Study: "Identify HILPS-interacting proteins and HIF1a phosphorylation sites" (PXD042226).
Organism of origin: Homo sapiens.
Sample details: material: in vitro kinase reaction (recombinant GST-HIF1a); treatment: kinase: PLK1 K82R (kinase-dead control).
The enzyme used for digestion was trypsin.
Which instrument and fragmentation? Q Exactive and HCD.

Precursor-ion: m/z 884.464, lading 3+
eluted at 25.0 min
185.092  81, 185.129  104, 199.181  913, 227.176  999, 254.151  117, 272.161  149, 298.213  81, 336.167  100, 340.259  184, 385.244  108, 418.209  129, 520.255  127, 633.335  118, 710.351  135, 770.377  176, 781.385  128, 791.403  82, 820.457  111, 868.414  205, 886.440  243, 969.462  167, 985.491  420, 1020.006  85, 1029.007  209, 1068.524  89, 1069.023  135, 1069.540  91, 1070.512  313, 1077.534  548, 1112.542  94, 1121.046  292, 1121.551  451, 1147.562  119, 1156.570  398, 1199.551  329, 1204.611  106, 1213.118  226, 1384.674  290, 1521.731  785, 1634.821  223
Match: ILIASPSPTHIHK[Carbamidomethyl]ETTSATSSPYR (likely); ILIASPSPTHIH[Carbamidomethyl]KETTSATSSPYR (unlikely)
The doubt is over which residue is modified.
From protein: Hypoxia-inducible factor 1-alpha (HIF1A, Q16665)
Organism: Homo sapiens
Neutral mass: 2650.370 Da
Peak annotations under the best match:
y6	710.351
y7 +A	781.385
y8 +S	868.414
y9 +T	969.462
y10 +T	1070.512
y11 +E	1199.551
y12 +K[Carbamidomethyl]	1384.674
y13 +H	1521.731
y14 +I	1634.821
y15 2+ +H	886.440
y17 2+ +PT	985.491
y18 2+ +S	1029.007
y19 2+ +P	1077.534
y20 2+ +S	1121.046
y21 2+ +A	1156.570
y22 2+ +I	1213.118
b2 +IL	227.176
b3 +I	340.259
y3-NH3	418.209
y18-H2O 2+	1020.006
y19-H2O 2+	1068.524
y19-NH3 2+	1069.023
y20-NH3 2+	1112.542
y21-H2O 2+	1147.562
a2	199.181
internal SP	185.092
internal IA	185.129
internal IAS-H2O	254.151
internal IAS	272.161
internal LIA	298.213
internal PTH	336.167
internal LIAS	385.244
internal PSPTH	520.255
internal PSPTHI	633.335
y20 2+ iso1	1121.551